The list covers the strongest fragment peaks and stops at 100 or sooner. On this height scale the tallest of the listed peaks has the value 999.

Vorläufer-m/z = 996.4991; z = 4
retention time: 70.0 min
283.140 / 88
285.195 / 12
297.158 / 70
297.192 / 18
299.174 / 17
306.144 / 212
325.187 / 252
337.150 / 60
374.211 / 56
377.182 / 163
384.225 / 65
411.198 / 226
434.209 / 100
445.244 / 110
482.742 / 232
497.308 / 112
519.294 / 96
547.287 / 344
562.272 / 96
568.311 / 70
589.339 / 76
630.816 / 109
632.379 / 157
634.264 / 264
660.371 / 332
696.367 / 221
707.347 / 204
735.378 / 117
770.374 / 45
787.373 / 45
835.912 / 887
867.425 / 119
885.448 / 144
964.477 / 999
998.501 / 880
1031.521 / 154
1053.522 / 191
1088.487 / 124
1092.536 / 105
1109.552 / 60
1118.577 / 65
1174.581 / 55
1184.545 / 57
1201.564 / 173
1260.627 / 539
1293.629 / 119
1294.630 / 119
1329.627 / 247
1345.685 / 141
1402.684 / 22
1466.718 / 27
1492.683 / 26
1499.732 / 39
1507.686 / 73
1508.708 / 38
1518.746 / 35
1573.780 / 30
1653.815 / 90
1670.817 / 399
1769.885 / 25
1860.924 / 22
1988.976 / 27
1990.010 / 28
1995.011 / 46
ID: AYAALGLPYMNQPQTQLQPQVPGQQPAQPPAHQQMR
How sure: 99%
Precursor mass error: -1.4 ppm; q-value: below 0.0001; Precursor neutral mass: 3981.967 Da; Order not fixed by the main ion series: A1-A3, L5-G6, P8-Q12, P13-Q14, T15-Q16, P19-Q20, P22-Q25, P26-A27, A31-H32, Q33-R36
Fragment assignments: 964.477 y8+, 835.912 y15++, 1260.627 y11+, 1670.817 y15+, 547.287 b6+, 660.371 b7+, 634.264 int(PYMNQ), 325.187 int(PQV), 482.742 y8++, 411.198 int(PGQQ), 696.367 int(PQTQLQ), 306.144 b3+, 1053.522 y19-NH3++, 377.182 b4+, 632.379 a7+, 885.448 y16++, 1345.685 y24++, 1294.630 b12+ isotope, 867.425 y7+, 1293.629 b12+, 630.816 y11++, 1092.536 y9+, 562.272 y4+, 519.294 a6+, 283.140 int(PGQ), 568.311 int(PQTQL), 297.158 int(QPA), 1118.577 y20++, 1995.011 y18+, 770.374 y6+, 1518.746 b14+, 1988.976 b18+, 1769.885 y16+, 1860.924 b17+

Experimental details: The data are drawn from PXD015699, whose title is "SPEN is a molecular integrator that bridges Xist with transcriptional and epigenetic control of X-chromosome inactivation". The sample originates from Mus musculus. The peptides result from digestion with trypsin. Acquisition: HCD on Q Exactive HF-X.